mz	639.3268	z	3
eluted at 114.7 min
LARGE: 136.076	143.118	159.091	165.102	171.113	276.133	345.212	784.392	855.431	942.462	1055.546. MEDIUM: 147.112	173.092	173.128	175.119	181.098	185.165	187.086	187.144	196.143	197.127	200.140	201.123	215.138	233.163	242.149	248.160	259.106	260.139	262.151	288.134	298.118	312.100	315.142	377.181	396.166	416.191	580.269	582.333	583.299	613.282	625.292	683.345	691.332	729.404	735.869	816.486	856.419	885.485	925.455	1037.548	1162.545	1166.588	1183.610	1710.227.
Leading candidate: GIFQTWQLSATNSHPTK (99%)
Formula: C86H130N24O26 | Calculated monoisotopic mass: 1914.9588 Da | Precursor error: -0.1 ppm | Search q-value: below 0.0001 | Residues whose order the peaks leave open: G1-I2, F3-Q4, T5-W6, N12-H14
Interpreted peaks: 143.118 -> a(2), 147.112 -> y(1), 159.091 -> W immonium, 171.113 -> b(2), 173.092 -> int(AT), 173.128 -> int(LS-CO), 201.123 -> int(LS), 242.149 -> int(QL), 248.160 -> y(2), 260.139 -> int(TW-CO), 276.133 -> int(FQ), 288.134 -> int(TW), 315.142 -> int(WQ), 345.212 -> y(3), 377.181 -> int(FQT), 416.191 -> int(QTW), 583.299 -> y(11)-H2O(2+), 683.345 -> y(6), 735.869 -> y(13)(2+), 784.392 -> y(7), 855.431 -> y(8), 942.462 -> y(9), 1055.546 -> y(10), 1166.588 -> y(11)-NH3, 1183.610 -> y(11)

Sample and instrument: Sample species: Saccharomyces cerevisiae. Sample details: material: whole cell lysate, affinity pulldown eluate; medium: YPD; time: mid-exponential phase. The proteins had been digested by trypsin. Instrument = Q Exactive.